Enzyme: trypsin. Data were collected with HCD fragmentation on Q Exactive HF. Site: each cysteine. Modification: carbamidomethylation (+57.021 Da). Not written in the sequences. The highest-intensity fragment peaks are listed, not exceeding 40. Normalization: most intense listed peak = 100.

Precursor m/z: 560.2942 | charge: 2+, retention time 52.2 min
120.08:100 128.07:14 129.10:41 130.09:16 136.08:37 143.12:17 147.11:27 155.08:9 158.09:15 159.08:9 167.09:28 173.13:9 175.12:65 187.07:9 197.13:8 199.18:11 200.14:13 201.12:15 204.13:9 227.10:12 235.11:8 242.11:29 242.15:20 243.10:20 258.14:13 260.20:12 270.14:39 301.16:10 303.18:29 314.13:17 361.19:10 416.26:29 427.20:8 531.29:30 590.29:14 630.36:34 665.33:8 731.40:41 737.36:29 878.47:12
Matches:
- [Formyl]-VNFTVDQIR, probability 90%
Modifications: formylation on the N-terminus | Share of listed intensity explained: 48% | Bond coverage: 7 of 8
Peak assignments: F immonium 120.08 | b1 128.07 | y1-NH3 158.09 | internal-TV-CO 173.13 | y1 175.12 | internal-TV 201.12 | b2 242.11 | internal-QI 242.15 | a3 361.19 | y3 416.26 | y4 531.29 | y5 630.36 | y6 731.40 | y7 878.47